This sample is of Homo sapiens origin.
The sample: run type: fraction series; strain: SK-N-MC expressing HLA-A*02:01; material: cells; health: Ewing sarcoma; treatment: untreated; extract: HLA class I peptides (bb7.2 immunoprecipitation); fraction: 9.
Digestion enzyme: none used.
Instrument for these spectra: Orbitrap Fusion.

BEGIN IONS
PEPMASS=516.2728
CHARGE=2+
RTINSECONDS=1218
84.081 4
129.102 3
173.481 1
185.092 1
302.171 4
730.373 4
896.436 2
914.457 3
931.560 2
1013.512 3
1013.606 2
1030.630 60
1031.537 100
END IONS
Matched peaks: 302.171 -> y3 +PSV, 730.373 -> b6, 914.457 -> b8 +PS, 896.436 -> b8-H2O, 1031.537 -> precursor, 84.081 -> immonium K-NH3
Peptide call: KQKSEEPSV - very likely, 90%
PTMs: none
Chemical formula: C43H74N12O17
Matched intensity: 62%
Protein match: Centrosomal protein of 170 kDa (CEP170, Q5SW79)
Residues: 443-451
Protein's organism: Homo sapiens
Observed mass: 1030.531 Da
Order not fixed by the main ion series: K1-E6, P7-S8